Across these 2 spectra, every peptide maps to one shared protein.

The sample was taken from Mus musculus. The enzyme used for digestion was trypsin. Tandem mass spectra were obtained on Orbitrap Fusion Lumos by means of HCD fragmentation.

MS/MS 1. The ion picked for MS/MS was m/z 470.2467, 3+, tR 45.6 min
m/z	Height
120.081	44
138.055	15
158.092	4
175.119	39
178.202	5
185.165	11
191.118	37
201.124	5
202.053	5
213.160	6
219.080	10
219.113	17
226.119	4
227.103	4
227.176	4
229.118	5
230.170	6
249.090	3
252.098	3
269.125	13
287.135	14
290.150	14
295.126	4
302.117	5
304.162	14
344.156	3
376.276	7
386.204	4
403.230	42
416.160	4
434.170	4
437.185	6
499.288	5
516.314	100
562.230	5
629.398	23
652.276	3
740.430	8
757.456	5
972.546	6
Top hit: AFAM(ox)TNQILVER
Reliability: almost certain, 99%
Alternatives: none
Explained peaks: 120.08 -> immonium F, 158.09 -> y1-NH3, 175.12 -> y1, 185.17 -> int(LV-CO), 191.12 -> a2, 201.12 -> int(VE-CO), 213.16 -> int(LV), 219.08 -> int(AM(ox)), 219.11 -> b2, 227.18 -> int(IL), 229.12 -> int(VE), 249.09 -> int(M(ox)T), 287.14 -> y2-NH3, 290.15 -> b3, 304.16 -> y2, 344.16 -> int(TNQ), 386.20 -> y3-NH3, 403.23 -> y3, 434.17 -> int(AM(ox)TN), 437.19 -> b4, 499.29 -> y4-NH3, 516.31 -> y4, 629.40 -> y5, 652.28 -> b6, 740.43 -> y6-NH3, 757.46 -> y6, 972.55 -> y8

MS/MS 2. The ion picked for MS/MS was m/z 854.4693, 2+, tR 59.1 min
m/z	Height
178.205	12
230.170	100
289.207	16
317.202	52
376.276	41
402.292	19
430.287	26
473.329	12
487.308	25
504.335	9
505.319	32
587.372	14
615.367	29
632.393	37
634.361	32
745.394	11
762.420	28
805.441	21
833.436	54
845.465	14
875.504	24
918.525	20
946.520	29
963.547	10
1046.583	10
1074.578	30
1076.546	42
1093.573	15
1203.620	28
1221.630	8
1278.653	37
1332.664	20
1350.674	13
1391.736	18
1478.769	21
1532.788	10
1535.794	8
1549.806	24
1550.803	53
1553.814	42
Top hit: (tmt)-SLGQW(diox)LQEEK(tmt)
Reliability: highly likely, 90%
Alternatives: none
Explained peaks: 230.17 -> cleaved tag, 289.21 -> a1, 317.20 -> b1, 376.28 -> y1, 402.29 -> a2, 430.29 -> b2, 487.31 -> b3, 505.32 -> y2, 587.37 -> a4, 615.37 -> b4, 634.36 -> y3, 745.39 -> y4-NH3, 762.42 -> y4, 805.44 -> a5, 833.44 -> b5, 845.47 -> precursor-H2O 2+, 875.50 -> y5, 918.53 -> a6, 946.52 -> b6, 1046.58 -> a7, 1074.58 -> b7, 1076.55 -> y6-NH3, 1093.57 -> y6, 1203.62 -> b8, 1221.63 -> y7, 1278.65 -> y8, 1332.66 -> b9, 1391.74 -> y9

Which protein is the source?
Carbamoyl-phosphate synthase [ammonia], mitochondrial (Cps1, Q8C196).

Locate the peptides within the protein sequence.
SLGQWLQEEK (148-157), AFAMTNQILVER (613-624).

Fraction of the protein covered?
1% of the protein: 22 of 1500 residues.